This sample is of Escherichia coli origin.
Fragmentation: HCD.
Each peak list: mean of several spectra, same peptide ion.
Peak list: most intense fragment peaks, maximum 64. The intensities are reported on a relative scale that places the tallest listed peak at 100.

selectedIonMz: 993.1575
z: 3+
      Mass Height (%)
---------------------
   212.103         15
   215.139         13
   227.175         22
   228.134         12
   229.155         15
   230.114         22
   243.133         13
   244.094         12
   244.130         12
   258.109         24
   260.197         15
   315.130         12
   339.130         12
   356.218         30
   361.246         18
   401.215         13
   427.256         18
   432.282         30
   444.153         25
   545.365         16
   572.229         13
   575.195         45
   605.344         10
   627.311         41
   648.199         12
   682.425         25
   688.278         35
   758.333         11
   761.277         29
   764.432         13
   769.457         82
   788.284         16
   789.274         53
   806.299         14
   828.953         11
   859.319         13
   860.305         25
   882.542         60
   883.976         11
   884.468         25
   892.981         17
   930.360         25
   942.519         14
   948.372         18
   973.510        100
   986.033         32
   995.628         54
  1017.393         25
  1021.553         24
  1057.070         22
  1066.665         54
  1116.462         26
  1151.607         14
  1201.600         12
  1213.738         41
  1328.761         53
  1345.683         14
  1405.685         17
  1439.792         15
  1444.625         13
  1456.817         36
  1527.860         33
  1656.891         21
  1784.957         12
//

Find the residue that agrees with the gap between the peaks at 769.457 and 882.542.
The spacing of 113.085 matches leucine or isoleucine (L/I), whose residue mass is 113.084.

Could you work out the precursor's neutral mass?
The m/z less the proton mass (1.00728), all multiplied by 3, is 2976.451 Da.

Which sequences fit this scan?
QTGC(+57.02)AMLCAASVQEAQDFALISHIATLK
Estimated confidence: firm

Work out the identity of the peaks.
mz,ion
212.103,b2-H2O
215.139,int TL
227.175,int LI
228.134,int VQ
230.114,b2
244.094,int QD
258.109,int QE
260.197,y2
315.130,int AQD
361.246,y3
432.282,y4
545.365,y5
682.425,y6
764.432,y14 2+
769.457,y7
828.953,y15 2+
882.542,y8
883.976,y16-H2O 2+
884.468,y16-NH3 2+
892.981,y16 2+
942.519,y17 2+
986.033,y18 2+
995.628,y9
1021.553,y19 2+
1057.070,y20 2+
1066.665,y10
1213.738,y11
1328.761,y12
1439.792,y13-NH3
1456.817,y13
1527.860,y14
1656.891,y15
1784.957,y16

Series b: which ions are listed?
b2.